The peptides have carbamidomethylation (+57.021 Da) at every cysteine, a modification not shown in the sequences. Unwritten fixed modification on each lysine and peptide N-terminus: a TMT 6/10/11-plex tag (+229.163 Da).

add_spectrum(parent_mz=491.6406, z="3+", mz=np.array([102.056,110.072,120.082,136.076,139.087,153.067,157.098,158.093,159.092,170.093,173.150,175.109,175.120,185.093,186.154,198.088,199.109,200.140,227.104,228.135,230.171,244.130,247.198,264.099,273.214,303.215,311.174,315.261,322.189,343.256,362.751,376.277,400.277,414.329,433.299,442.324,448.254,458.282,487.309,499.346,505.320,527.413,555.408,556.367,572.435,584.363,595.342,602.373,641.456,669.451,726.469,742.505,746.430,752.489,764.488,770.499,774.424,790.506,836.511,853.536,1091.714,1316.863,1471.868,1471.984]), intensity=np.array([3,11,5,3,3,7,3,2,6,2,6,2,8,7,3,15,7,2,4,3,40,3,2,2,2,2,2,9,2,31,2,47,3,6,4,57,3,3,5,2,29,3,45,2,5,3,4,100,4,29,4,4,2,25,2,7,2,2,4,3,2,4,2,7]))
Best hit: LVLNTTPEK (99%)
Mods: only the fixed ones | Molecular formula: C61[13C]8H119N13[15N]2O19 | Calculated monoisotopic mass: 1471.9016 Da | Bonds covered: 8 of 8 | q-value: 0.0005 | Organism: Cupriavidus necator | Observed mass: 1471.900 Da | Order taken from the database: none
Ions assigned: y1 376.277; y2 505.320; y3 602.373; b1 343.256; b2 442.324; b3 555.408; b4 669.451; b5 770.499; y2-H2O 487.309; y3-H2O 584.363; b5-H2O 752.489; b6-H2O 853.536; a1 315.261; a2 414.329; a3 527.413; a4 641.456; a5 742.505; internal-TP 199.109; internal-LN-CO 200.140; internal-PE 227.104; internal-LN 228.135; imm E 102.056; intact tag 230.171

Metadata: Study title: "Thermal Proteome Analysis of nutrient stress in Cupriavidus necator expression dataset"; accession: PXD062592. Sample organism: Cupriavidus necator H16. Experimental condition: strain: H16; material: cells. Proteins were cut into peptides with trypsin. The mass spectrometer used for acquisition was Q Exactive. Charge deconvolution was applied to those fragments whose charge was readable.